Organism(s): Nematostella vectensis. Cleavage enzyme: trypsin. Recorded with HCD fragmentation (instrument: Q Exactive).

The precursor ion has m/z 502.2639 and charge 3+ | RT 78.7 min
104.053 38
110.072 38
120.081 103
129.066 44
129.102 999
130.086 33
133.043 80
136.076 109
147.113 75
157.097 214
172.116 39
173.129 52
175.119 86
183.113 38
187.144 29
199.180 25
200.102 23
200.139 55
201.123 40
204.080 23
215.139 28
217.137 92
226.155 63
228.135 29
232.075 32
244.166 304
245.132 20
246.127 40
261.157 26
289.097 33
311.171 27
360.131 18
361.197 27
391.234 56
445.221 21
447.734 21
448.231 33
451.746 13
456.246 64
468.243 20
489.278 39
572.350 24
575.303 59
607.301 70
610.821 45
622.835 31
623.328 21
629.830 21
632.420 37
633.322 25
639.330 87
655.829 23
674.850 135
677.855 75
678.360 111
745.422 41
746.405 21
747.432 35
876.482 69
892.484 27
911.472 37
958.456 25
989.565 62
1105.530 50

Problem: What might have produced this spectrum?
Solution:
1. GVAGAC[Carbamidomethyl]LEDKLFPK (0.99)

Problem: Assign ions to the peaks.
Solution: 120.081 = immonium F, 129.066 = int AG, 129.102 = a2, 130.086 = y1-NH3, 133.043 = immonium C(cam), 147.113 = y1, 157.097 = b2, 200.102 = int AGA, 200.139 = a3, 204.080 = int AC[Carbamidomethyl]-CO, 226.155 = y2-H2O, 228.135 = b3, 232.075 = int AC[Carbamidomethyl], 244.166 = y2, 289.097 = int GAC[Carbamidomethyl], 360.131 = int AGAC[Carbamidomethyl], 391.234 = y3, 575.303 = y9++, 610.821 = y10++, 639.330 = y11++, 674.850 = y12++, 876.482 = y7, 989.565 = y8